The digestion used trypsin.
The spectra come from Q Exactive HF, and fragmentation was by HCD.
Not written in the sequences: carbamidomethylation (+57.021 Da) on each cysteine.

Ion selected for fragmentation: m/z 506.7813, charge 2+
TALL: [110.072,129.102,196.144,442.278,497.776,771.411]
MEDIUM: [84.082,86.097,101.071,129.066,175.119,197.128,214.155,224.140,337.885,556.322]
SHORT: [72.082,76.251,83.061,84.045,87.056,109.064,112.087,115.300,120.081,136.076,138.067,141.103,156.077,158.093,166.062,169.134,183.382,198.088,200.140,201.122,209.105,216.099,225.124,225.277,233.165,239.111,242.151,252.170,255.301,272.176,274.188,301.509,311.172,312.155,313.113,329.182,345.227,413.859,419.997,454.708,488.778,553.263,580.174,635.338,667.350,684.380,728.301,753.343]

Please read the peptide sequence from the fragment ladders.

The precursor sits at m/z 506.7813 with charge 2+, so the neutral mass is 1011.548 Da.

y ladder (C-terminus first), start = water + proton (19.018):
y1 175.119: +156.101 = R
y2 274.188: +99.069 = V
y3 345.227: +71.039 = A
y4 442.278: +97.051 = P
y5 556.322: +114.044 = N
y6 684.380: +128.058 = Q
y7 771.411: +87.031 = S
MH+ - last y ion: 241.14 = a gap (could be L/I + Q, in either order)

Series: b; read from: N-terminus; start: a proton (1.007):
b2 242.151: +241.144 = a gap (could be L/I + Q, in either order)
b3 329.182: +87.031 = S

That gives [gap 241.144]SQNPAVR; these steps do not settle the rest.

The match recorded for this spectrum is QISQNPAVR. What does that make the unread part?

- QI: calculated 241.143, observed 241.144
The peptide's calculated mass is 1011.546 Da.

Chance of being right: 99%
Identified fragments: 175.12: y1 | 274.19: y2 | 345.23: y3 | 442.28: y4 | 556.32: y5 | 684.38: y6 | 771.41: y7 | 242.15: b2 | 329.18: b3 | 158.09: y1-NH3 | 667.35: y6-NH3 | 224.14: b2-H2O | 225.12: b2-NH3 | 311.17: b3-H2O | 312.16: b3-NH3 | 101.07: a1 | 214.16: a2 | 497.78: precursor-H2O^2 | 198.09: SQ-H2O internal | 201.12: IS internal | 216.10: SQ internal | 72.08: immonium V | 84.05: immonium Q-NH3 | 86.10: immonium L/I | 87.06: immonium N | 112.09: immonium R-NH3